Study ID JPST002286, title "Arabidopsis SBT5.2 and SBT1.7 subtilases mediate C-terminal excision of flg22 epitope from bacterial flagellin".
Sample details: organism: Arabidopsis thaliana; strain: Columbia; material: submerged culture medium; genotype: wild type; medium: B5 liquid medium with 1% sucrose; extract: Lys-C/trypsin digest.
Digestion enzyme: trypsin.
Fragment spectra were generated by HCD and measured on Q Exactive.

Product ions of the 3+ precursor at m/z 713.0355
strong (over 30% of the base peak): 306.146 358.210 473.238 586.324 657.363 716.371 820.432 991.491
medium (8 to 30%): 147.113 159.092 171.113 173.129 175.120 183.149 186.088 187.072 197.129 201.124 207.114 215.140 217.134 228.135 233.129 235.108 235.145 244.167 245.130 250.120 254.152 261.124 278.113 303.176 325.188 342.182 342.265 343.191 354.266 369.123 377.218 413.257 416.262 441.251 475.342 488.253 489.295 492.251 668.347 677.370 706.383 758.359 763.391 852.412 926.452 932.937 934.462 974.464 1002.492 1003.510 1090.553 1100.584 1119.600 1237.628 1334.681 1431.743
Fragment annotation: y1 = 147.113; internal-SL-CO = 173.129; internal-LT-H2O = 197.129; internal-SL = 201.124; internal-AY-CO = 207.114; internal-LT = 215.140; internal-PF-CO = 217.134; internal-AY = 235.108; y2 = 244.167; internal-PF = 245.130; internal-NY-CO = 250.120; internal-NY = 278.113; b3 = 306.146; internal-PPF = 342.182; y4 = 358.210; internal-PPFV = 441.251; y5 = 473.238; b5 = 492.251; y6 = 586.324; y7 = 657.363; b7 = 706.383; y14^2 = 716.371; y8 = 820.432; y9 = 934.462; y10-NH3 = 974.464; y10 = 991.491; y11 = 1090.553; y12 = 1237.628; y13 = 1334.681; y14 = 1431.743
Sequence: AAYVSLTPPFVGNYALDGGPK
Conf.: 0.99
Chemical formula: C100H149N23O29 | Mass error: -2.1 ppm | Matched intensity: 60% | Observed mass: 2136.085 Da